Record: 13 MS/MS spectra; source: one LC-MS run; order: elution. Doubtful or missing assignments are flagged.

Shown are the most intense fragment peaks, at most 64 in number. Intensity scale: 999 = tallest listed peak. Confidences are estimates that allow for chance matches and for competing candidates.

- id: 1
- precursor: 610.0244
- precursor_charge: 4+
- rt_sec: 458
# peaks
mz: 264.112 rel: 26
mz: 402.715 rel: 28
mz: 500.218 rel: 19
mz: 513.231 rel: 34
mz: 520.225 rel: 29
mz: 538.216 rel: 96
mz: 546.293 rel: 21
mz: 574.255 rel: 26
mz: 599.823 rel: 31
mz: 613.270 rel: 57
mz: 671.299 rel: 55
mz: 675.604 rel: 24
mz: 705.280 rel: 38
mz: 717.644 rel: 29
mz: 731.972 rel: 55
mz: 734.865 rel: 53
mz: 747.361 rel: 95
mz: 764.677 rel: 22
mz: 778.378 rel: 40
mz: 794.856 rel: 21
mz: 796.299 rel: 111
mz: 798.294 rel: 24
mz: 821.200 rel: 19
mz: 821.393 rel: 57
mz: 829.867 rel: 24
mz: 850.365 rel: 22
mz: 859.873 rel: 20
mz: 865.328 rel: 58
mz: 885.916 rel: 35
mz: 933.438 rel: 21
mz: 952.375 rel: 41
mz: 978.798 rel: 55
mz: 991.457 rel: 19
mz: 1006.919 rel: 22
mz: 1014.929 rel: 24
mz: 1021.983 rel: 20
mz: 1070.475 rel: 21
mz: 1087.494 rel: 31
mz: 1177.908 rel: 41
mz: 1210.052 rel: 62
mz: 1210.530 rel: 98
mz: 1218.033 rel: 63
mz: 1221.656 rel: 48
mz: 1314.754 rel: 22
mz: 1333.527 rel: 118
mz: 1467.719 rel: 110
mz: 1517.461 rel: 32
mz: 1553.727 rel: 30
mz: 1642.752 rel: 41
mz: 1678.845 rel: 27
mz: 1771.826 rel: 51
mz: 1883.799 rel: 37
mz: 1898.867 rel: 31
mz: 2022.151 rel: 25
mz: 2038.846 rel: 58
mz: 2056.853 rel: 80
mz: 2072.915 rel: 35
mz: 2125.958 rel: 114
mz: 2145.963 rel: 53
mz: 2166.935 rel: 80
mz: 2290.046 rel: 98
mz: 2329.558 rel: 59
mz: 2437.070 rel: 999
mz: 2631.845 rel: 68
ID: HSSPEEESSPHQRTSGEGHHPK (confidence 90%)
Protein's organism: Rattus norvegicus
Ions assigned: 2437.070 (precursor), 2125.958 (y19), 796.299 (b7), 1467.719 (y13), 538.216 (b5), 2056.853 (b19), 2038.846 (b19-H2O), 865.328 (b8-H2O), 821.393 (y15++), 731.972 (b20+++), 952.375 (b9-H2O), 885.916 (y16++), 1087.494 (y10-H2O), 520.225 (b5-H2O), 829.867 (b15-H2O++), 1014.929 (y18++)

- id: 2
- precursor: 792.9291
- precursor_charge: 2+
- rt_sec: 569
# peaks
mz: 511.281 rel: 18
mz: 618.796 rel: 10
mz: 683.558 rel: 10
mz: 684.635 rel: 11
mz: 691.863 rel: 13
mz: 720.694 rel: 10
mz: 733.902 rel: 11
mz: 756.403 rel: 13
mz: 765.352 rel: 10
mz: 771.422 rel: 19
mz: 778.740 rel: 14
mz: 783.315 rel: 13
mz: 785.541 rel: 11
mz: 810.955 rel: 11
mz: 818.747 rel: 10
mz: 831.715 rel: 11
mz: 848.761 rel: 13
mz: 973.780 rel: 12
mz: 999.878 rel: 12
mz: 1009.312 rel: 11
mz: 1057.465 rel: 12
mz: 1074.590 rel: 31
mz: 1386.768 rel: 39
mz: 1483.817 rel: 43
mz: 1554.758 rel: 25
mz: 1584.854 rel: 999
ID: TPPKSPSASKSRLQT (confidence 60%)
Ions assigned: 1584.854 (precursor), 1483.817 (y14), 1386.768 (y13), 1074.590 (y10), 511.281 (b5), 733.902 (y14-NH3++)

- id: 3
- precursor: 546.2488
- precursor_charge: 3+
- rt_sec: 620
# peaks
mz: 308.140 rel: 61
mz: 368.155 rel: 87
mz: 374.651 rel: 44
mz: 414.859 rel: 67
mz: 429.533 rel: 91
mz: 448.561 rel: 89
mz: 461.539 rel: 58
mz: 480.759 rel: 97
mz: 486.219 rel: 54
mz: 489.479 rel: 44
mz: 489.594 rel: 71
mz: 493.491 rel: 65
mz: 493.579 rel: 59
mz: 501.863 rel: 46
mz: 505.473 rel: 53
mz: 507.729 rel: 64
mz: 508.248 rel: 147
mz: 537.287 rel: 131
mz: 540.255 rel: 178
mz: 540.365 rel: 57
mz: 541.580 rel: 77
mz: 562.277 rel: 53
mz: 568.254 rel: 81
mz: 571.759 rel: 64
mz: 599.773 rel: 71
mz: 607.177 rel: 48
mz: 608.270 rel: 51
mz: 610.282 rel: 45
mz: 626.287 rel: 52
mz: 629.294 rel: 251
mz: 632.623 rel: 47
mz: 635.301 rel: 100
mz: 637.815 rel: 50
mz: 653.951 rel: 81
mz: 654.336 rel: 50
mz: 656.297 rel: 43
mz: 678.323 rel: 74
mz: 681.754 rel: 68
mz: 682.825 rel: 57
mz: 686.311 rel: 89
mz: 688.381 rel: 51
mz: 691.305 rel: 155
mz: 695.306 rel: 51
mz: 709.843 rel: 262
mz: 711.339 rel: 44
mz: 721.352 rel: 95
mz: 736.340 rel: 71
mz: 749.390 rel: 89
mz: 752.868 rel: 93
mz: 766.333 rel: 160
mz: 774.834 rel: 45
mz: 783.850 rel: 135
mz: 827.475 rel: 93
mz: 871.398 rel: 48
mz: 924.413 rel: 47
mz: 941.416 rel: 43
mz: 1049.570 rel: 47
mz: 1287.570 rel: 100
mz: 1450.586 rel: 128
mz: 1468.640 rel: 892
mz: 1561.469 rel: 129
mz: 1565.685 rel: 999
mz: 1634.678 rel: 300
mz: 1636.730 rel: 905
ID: APSPRSEESQEKEY (confidence 90%)
Protein's organism: Rattus norvegicus
Ions assigned: 1565.685 (y13), 1636.730 (precursor), 1468.640 (y12), 691.305 (y11++), 686.311 (internal PRSEES), 568.254 (y4), 774.834 (y13-NH3++), 941.416 (b9)

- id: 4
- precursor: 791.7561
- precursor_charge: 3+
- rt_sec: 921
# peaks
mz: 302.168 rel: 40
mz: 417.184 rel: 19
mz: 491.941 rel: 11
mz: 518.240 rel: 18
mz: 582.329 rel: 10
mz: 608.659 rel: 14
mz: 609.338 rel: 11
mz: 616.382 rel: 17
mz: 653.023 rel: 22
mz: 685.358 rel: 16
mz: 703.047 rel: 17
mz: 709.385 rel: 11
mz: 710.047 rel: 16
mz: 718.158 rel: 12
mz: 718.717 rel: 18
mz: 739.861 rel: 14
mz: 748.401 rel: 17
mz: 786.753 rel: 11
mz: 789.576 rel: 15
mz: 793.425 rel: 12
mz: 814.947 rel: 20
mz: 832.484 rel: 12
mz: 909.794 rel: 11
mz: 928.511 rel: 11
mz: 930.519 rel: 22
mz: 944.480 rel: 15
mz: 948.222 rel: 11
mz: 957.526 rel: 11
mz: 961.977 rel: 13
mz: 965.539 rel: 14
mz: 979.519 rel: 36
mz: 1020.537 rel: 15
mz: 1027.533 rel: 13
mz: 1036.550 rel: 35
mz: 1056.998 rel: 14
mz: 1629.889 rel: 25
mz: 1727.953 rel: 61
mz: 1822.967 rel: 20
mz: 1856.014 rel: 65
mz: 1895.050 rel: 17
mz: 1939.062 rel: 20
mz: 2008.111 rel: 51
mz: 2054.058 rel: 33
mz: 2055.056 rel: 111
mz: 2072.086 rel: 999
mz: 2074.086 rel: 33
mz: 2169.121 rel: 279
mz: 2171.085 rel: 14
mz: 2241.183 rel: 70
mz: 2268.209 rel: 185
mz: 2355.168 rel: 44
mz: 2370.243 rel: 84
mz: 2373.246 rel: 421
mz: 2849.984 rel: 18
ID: GFLKGLGPKRM[+15.9949]LDAQVQTDPVS (confidence 90%)
Protein's organism: Rattus norvegicus
Ions assigned: 2072.086 (b19), 2373.246 (precursor), 2169.121 (b20), 2268.209 (b21), 2055.056 (b19-NH3), 1856.014 (b17), 1727.953 (b16), 2008.111 (b19-CH4SO), 302.168 (y3), 1036.550 (b19++), 2054.058 (b19-H2O), 814.947 (b15++), 1939.062 (b18-H2O), 518.240 (y5), 616.382 (b6), 944.480 (y9), 1027.533 (b19-H2O++), 928.511 (b17++)

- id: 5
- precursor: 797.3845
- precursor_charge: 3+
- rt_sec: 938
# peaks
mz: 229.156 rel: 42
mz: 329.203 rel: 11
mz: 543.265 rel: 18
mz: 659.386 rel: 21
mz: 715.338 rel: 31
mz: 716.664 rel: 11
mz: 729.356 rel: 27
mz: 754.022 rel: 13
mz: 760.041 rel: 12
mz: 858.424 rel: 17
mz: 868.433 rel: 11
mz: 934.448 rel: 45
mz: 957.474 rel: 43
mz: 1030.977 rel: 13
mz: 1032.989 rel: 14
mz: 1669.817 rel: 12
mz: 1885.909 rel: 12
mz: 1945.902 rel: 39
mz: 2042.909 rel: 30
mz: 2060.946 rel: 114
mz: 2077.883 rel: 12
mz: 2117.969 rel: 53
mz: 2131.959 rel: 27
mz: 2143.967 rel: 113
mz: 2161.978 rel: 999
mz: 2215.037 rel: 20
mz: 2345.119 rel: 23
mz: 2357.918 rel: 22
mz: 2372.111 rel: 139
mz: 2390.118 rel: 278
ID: LKSPSSEEVQGENAGREFDTPL (confidence 90%)
Protein's organism: Rattus norvegicus
Ions assigned: 2161.978 (b20), 2390.118 (precursor), 2060.946 (b19), 2143.967 (b20-H2O), 934.448 (y8), 957.474 (b9), 229.156 (y2), 1945.902 (b18), 2042.909 (b19-H2O), 729.356 (b7), 2131.959 (y20-NH3), 543.265 (b10++), 858.424 (b8), 1030.977 (b19++), 1669.817 (b16), 329.203 (b3)

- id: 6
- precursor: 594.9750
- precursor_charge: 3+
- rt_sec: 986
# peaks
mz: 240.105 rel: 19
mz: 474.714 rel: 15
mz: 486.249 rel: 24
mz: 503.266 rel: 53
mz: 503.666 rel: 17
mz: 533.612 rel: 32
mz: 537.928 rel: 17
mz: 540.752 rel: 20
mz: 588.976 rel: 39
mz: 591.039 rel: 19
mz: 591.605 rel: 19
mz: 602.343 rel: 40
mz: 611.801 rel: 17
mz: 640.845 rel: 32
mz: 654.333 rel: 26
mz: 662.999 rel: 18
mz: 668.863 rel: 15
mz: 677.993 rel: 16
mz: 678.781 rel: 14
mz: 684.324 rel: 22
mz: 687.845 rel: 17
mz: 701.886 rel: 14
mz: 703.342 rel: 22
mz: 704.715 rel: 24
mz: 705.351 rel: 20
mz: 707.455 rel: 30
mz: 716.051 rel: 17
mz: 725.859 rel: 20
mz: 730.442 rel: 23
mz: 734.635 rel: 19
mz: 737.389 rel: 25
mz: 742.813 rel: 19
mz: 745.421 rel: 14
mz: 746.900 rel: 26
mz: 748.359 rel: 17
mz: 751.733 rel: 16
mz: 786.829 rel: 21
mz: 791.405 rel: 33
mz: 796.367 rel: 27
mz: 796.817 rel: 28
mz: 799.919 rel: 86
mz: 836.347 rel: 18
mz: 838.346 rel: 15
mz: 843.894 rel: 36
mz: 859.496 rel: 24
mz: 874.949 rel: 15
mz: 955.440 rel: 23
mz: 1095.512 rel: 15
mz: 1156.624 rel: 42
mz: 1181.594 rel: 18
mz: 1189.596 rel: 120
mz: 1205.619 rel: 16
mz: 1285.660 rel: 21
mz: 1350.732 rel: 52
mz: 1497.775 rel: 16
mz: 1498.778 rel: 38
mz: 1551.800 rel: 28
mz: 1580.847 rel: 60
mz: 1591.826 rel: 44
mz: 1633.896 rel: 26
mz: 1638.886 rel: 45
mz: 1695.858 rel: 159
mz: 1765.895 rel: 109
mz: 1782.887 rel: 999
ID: SPTFKSFEEKVENLK (confidence 99%)
Protein's organism: Rattus norvegicus
Ions assigned: 1695.858 (y14), 799.919 (y13++), 1580.847 (y13-H2O), 503.266 (y4), 1350.732 (y11), 602.343 (y5), 588.976 (precursor-H2O+++), 791.405 (y13-NH3++), 533.612 (y13+++), 640.845 (b11++), 486.249 (y4-NH3), 859.496 (y7), 730.442 (y6), 705.351 (b12++), 1181.594 (b10), 611.801 (y10++), 1497.775 (y12), 1205.619 (y10-NH3)

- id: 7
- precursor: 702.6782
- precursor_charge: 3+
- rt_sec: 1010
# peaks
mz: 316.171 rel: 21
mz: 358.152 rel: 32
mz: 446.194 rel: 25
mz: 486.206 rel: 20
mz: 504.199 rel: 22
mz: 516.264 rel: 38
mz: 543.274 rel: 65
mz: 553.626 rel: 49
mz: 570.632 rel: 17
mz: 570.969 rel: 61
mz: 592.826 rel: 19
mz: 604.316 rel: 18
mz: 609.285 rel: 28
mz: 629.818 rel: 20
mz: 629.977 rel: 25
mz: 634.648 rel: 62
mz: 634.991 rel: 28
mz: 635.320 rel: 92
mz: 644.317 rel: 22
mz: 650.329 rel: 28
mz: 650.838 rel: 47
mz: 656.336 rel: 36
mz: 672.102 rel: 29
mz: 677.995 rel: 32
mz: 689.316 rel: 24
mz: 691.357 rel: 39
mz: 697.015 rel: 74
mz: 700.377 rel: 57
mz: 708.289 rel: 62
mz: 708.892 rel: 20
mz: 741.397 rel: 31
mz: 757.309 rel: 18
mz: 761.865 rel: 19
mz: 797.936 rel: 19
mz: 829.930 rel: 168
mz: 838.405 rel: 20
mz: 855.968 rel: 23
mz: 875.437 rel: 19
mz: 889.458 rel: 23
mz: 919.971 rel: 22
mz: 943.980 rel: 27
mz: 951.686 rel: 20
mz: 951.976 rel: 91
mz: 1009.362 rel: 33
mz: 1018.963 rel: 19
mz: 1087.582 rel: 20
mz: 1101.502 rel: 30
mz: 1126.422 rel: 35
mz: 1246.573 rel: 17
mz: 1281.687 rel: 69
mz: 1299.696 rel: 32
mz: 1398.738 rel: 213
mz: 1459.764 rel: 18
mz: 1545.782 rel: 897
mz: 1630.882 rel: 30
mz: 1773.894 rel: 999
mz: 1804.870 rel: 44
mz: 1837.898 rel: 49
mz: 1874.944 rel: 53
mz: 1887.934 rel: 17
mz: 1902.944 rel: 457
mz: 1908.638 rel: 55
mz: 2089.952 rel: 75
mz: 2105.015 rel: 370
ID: VEESKDAGIRTLVM[+15.9949]LDEQG (confidence 90%)
Protein's organism: Rattus norvegicus
Ions assigned: 1773.894 (b16), 1545.782 (b14), 1902.944 (b17), 1398.738 (b13), 829.930 (b15++), 951.976 (b17++), 697.015 (precursor-NH3+++), 1281.687 (b12-H2O), 543.274 (b10++), 708.289 (y6), 1874.944 (a17), 691.357 (b13-NH3++), 1299.696 (b12), 358.152 (b3), 650.329 (b12++)

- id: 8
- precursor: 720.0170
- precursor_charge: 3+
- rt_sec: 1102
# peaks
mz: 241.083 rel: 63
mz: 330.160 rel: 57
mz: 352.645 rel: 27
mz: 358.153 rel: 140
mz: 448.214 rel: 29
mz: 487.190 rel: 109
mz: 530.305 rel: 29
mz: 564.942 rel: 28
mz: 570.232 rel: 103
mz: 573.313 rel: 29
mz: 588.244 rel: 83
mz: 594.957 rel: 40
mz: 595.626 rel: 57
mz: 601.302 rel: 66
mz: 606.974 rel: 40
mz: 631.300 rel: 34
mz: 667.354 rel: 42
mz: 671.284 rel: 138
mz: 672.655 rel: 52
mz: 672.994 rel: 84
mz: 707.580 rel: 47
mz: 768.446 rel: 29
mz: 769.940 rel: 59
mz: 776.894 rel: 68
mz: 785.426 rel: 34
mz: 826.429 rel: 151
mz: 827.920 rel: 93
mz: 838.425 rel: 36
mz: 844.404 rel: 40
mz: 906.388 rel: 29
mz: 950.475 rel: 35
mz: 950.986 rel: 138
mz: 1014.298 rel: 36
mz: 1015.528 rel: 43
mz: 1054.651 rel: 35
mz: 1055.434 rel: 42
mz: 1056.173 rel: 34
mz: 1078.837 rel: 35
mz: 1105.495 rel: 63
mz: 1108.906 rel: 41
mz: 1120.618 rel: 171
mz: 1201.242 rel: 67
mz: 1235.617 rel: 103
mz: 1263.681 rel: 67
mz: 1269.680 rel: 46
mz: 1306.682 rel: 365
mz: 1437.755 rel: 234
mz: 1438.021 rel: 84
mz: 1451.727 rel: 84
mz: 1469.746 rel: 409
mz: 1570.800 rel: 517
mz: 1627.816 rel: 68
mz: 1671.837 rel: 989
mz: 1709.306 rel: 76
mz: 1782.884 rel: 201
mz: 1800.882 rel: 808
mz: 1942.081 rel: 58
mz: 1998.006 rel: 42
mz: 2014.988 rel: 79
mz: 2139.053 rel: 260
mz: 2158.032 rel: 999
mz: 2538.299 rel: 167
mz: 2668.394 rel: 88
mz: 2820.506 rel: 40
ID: [+42.0106]-TDVETTYADFIASGRTGRR (confidence 99%)
Protein's organism: Rattus norvegicus
Ions assigned: 2158.032 (precursor), 1671.837 (y15), 1800.882 (y16), 1570.800 (y14), 1469.746 (y13), 1306.682 (y12), 1782.884 (y16-H2O), 1120.618 (y10), 358.153 (b3), 671.284 (b6-H2O), 487.190 (b4), 570.232 (b5-H2O), 827.920 (y15-NH3++), 1451.727 (y13-H2O), 588.244 (b5), 2014.988 (y18), 776.894 (y14-H2O++), 241.083 (b2-H2O), 330.160 (a3), 950.475 (y17++)

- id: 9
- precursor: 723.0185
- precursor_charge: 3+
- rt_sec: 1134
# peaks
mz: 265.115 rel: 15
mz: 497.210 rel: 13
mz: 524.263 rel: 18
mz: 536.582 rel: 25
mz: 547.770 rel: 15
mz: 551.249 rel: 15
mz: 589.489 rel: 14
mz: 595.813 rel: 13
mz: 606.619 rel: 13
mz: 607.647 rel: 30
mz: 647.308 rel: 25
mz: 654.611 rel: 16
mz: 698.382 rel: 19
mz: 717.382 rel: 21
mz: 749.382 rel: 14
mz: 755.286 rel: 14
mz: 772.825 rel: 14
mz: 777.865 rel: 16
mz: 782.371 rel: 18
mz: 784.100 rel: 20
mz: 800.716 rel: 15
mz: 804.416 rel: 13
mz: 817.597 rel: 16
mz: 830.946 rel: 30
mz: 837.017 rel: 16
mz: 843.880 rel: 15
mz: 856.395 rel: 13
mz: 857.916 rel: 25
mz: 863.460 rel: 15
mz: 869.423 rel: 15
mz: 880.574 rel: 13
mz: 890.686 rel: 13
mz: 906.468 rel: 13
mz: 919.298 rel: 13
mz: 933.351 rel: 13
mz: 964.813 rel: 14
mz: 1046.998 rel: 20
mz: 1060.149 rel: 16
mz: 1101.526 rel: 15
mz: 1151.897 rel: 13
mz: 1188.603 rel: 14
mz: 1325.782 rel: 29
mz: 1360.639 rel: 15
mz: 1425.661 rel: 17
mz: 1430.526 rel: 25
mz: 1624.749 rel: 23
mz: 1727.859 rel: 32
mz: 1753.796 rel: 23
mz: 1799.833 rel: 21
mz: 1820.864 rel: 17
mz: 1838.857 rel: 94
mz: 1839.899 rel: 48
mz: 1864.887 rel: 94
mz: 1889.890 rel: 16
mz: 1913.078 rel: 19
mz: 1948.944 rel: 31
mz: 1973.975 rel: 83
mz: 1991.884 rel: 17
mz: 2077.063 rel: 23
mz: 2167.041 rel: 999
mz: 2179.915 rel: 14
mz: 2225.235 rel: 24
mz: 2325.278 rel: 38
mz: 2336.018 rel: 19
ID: SSGAHGEEGSARIWKALTYF (confidence 90%)
Protein's organism: Rattus norvegicus
Ions assigned: 2167.041 (precursor), 1864.887 (y16), 1838.857 (b18), 1727.859 (y15), 1624.749 (b16), 698.382 (y12-NH3++), 1820.864 (b18-H2O), 1425.661 (b14), 869.423 (b17++), 755.286 (b8), 497.210 (b6)

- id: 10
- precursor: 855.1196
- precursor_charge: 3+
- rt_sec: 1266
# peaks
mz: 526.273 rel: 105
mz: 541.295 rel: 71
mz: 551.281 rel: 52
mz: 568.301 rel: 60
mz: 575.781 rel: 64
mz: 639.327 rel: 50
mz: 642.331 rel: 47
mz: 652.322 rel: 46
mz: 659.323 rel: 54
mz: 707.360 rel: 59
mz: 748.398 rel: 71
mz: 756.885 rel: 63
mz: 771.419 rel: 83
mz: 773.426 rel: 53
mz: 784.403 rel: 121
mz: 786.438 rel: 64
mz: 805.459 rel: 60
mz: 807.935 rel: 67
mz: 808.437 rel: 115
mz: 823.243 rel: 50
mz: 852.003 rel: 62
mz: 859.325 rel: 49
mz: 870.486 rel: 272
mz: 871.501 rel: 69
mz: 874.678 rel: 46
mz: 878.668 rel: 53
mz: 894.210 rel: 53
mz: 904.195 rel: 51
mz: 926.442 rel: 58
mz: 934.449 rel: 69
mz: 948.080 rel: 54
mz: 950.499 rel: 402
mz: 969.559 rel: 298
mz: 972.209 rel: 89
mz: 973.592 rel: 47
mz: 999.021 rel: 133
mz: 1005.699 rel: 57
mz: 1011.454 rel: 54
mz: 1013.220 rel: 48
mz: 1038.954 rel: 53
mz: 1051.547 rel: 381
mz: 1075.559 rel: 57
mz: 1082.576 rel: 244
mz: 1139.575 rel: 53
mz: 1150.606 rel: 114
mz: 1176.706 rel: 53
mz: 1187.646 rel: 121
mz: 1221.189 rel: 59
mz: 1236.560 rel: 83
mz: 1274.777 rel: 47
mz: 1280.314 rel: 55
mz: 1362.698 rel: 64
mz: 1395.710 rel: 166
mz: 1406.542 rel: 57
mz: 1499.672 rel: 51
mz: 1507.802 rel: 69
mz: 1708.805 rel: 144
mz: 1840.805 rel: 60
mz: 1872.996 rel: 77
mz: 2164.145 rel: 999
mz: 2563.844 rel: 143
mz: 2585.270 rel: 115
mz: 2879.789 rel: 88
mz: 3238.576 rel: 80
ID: DTIKAELVVIEDSVTPREPAPLNG (confidence 90%)
Protein's organism: Rattus norvegicus
Ions assigned: 2164.145 (b20), 950.499 (y9), 1051.547 (y10), 969.559 (b9), 870.486 (b8), 1082.576 (b20++), 1395.710 (b13-H2O), 1187.646 (b22++), 1150.606 (y11), 526.273 (y10++), 771.419 (b7), 748.398 (b14-NH3++), 871.501 (b8 isotope), 756.885 (b14++), 568.301 (y6), 707.360 (b13++), 551.281 (y6-NH3)

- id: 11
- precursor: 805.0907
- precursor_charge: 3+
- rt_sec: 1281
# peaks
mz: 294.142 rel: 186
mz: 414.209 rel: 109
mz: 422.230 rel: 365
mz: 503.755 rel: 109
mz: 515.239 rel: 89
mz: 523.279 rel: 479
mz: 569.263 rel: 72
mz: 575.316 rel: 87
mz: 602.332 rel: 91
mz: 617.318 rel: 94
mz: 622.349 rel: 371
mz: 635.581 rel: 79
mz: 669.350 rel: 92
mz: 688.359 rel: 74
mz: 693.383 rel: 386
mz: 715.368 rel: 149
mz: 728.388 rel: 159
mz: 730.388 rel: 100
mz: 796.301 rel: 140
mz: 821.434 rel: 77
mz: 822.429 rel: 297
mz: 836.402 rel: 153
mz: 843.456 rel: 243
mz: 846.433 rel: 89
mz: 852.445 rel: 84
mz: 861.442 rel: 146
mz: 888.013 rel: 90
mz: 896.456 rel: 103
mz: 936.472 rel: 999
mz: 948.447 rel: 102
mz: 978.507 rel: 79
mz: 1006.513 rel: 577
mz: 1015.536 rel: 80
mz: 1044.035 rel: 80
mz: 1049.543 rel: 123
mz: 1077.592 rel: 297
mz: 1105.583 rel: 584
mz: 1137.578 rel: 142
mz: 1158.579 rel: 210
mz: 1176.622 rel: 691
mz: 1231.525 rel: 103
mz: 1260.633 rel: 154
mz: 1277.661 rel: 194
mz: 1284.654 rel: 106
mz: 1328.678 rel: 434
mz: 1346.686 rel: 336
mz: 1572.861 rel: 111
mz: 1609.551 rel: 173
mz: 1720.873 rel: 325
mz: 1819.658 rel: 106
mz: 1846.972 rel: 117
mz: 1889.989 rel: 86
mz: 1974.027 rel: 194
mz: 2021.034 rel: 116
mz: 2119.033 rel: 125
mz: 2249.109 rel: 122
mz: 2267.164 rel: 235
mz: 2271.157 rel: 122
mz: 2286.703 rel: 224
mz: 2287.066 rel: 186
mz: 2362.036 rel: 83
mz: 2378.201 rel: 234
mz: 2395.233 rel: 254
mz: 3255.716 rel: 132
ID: GLTTKNLDYVATSINEAVTKFQ (confidence 99%)
Protein's organism: Rattus norvegicus
Ions assigned: 936.472 (y8), 1176.622 (b11), 1105.583 (b10), 1006.513 (b9), 523.279 (y4), 693.383 (y6), 622.349 (y5), 422.230 (y3), 1346.686 (b13-H2O), 1720.873 (b16), 822.429 (y7), 1077.592 (a10), 843.456 (b8), 2267.164 (b21), 1158.579 (b11-H2O), 1277.661 (b12), 1974.027 (b19-H2O), 294.142 (y2), 1260.633 (b12-NH3), 1049.543 (y9), 2249.109 (b21-H2O), 503.755 (b9++), 896.456 (b17++), 948.447 (y17-NH3++), 730.388 (b14-H2O++), 852.445 (b16-NH3++), 978.507 (a9)

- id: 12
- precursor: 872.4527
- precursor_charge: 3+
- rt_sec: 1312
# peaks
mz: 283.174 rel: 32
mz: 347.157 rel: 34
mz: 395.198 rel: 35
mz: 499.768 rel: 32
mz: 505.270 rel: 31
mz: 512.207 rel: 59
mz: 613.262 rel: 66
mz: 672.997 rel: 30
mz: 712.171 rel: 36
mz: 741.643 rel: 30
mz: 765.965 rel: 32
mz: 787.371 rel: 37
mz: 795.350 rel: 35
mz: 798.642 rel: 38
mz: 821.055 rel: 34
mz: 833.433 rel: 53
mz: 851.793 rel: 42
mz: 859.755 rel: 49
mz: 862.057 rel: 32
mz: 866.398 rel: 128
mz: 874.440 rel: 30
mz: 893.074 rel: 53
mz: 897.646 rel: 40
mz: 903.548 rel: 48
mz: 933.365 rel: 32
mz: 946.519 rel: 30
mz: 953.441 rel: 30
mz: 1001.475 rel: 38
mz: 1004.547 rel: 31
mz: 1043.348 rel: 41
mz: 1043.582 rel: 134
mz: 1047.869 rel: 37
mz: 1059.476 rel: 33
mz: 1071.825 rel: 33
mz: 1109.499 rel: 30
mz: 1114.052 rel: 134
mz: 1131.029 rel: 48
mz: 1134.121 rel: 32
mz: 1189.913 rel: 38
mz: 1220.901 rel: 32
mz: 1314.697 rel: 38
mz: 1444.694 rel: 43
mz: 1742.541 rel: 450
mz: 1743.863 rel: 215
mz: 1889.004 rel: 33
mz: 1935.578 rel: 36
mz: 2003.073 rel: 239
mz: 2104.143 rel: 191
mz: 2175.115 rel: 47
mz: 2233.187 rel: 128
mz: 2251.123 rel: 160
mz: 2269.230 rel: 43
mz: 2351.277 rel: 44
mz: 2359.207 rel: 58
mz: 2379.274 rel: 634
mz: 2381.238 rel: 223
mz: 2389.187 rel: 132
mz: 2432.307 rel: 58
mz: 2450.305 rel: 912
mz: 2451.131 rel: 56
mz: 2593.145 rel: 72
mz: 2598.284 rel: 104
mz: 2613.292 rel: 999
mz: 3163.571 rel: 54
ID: LLILDRGFDPSSPVLHELTFQAM[+15.9949] (confidence 90%)
Protein's organism: Rattus norvegicus
Ions assigned: 2450.305 (b22), 2379.274 (b21), 2003.073 (b18), 2104.143 (b19), 2251.123 (b20), 1043.582 (b9), 2389.187 (y21), 2233.187 (b20-H2O), 613.262 (y5), 512.207 (y4), 2432.307 (b22-H2O), 2351.277 (a21), 1314.697 (b12)

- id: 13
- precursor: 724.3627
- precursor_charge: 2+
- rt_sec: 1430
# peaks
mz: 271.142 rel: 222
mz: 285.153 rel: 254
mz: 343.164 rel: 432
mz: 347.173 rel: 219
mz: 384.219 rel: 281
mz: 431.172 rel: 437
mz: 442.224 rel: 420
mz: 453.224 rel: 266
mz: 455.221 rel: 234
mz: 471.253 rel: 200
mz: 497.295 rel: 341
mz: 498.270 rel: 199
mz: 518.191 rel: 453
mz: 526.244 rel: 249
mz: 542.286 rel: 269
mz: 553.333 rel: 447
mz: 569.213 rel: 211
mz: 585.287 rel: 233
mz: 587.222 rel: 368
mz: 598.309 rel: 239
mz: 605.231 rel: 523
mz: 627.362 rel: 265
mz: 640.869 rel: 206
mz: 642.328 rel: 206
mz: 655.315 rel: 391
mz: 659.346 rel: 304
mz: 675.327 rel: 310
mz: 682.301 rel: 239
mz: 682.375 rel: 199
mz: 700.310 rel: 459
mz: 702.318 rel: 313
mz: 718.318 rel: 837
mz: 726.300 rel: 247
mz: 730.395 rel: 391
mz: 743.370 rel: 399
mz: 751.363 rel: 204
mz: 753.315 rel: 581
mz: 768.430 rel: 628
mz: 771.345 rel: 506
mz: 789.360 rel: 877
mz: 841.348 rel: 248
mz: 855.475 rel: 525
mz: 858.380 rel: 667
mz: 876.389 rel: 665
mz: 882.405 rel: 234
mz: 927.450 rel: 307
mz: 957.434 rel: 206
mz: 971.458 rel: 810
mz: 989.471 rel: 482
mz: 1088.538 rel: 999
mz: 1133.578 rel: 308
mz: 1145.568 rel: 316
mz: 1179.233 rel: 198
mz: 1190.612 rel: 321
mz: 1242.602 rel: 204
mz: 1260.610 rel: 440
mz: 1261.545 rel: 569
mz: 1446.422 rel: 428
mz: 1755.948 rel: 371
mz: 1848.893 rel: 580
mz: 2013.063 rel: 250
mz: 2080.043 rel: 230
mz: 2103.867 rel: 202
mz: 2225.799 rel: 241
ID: SDLDSSLASLVGNLG (confidence 99%)
Protein's organism: Rattus norvegicus
Ions assigned: 1088.538 (b11), 789.360 (b8), 718.318 (b7), 971.458 (b10-H2O), 858.380 (b9-H2O), 876.389 (b9), 605.231 (b6), 771.345 (b8-H2O), 989.471 (b10), 700.310 (b7-H2O), 518.191 (b5), 431.172 (b4), 343.164 (y4-NH3), 442.224 (y5-NH3), 730.395 (y8), 587.222 (b6-H2O), 1145.568 (b12), 659.346 (y7), 384.219 (internal LVGN), 285.153 (y3-H2O), 271.142 (internal VGN), 642.328 (y7-NH3), 1242.602 (b13-NH3)

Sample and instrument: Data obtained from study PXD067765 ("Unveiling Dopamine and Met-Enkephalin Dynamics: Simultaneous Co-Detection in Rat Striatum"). This sample is of Rattus norvegicus origin. Fast-scan cyclic voltammetry at carbon microelectrodes was used to co-detect dopamine and met-enkephalin release in rat striatal slices under electrical stimulation of varying parameters. Peptides released from slices were captured on C18 microbeads and analysed by mass spectrometry to validate the enkephalin signals. Experimental condition: material: striatal slice releasate; extract: C18 microbead capture. The peptides were analyzed without enzymatic digestion. Spectra were acquired on timsTOF Pro 2.